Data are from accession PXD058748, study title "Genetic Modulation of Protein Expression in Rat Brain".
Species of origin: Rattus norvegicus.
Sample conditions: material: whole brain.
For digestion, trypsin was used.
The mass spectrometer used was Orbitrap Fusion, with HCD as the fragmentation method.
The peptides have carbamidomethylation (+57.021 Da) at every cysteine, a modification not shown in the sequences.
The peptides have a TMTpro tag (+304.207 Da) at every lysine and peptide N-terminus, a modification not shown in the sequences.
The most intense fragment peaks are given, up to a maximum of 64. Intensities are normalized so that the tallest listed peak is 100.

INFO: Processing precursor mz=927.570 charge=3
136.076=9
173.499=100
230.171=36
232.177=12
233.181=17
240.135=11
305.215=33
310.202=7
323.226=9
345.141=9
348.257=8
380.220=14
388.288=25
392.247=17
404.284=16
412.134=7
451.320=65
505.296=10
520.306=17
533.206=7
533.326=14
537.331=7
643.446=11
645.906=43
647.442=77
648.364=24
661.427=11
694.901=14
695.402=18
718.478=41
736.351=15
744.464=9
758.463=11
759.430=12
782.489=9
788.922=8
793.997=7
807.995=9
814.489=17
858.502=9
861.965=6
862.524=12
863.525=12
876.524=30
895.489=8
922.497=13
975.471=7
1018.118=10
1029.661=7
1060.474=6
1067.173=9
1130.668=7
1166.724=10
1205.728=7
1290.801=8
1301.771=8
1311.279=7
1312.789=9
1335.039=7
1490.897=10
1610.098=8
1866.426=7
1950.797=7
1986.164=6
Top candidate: SQQPLKPQVHTPIAPVK
Conf.: 0.99
Modifications: only the fixed ones; Molecular formula: C109[13C]21H217N27[15N]6O32; Explained intensity: 43%; Backbone bonds with an ion: 11 of 16; Source protein: SCY1-like protein 2 (Scyl2, A0A0G2JVC2); Position in protein: 702-718; Measured neutral mass: 2779.688 Da; Stretches of unproven order: P4-L5, P7-Q8, T11-I13, P15-V16
Marked peaks: y1 451.320 | y3 647.442 | y4 718.478 | y7 1029.661 | y8 1166.724 | y11 1490.897 | y14++ 1067.173 | b1 392.247 | b2 520.306 | b3 648.364 | b5 858.502 | b6 1290.801 | b6++ 645.906 | b8++ 758.463 | b9++ 807.995 | b10++ 876.524 | internal PLK 643.446 | intact tag 305.215